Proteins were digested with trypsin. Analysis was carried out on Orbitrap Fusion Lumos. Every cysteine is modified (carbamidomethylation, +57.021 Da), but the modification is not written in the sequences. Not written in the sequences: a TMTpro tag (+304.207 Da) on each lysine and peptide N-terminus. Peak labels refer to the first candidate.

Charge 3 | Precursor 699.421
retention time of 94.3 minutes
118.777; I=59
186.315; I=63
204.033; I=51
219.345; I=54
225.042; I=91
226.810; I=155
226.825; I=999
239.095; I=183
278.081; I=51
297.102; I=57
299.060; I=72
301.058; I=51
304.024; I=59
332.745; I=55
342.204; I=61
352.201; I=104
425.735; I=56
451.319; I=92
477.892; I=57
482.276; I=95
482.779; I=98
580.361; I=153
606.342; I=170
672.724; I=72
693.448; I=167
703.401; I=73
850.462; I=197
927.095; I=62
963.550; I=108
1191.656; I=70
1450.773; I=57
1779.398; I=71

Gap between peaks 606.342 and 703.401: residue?
Gap 97.059: proline (P), residue mass 97.053.

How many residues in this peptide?
Its length is 13 residues.

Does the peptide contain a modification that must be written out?
No modifications to list.

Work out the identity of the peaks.
b(5)	850.462
b(3)	606.342
y(3)	693.448
y(2)	580.361
b(6)	963.550
y(1)	451.319
b(4)	703.401
b(8)	1191.656
internal-LLD	342.204

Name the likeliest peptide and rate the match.
VSDPFLLDVILEK (very high, 99%)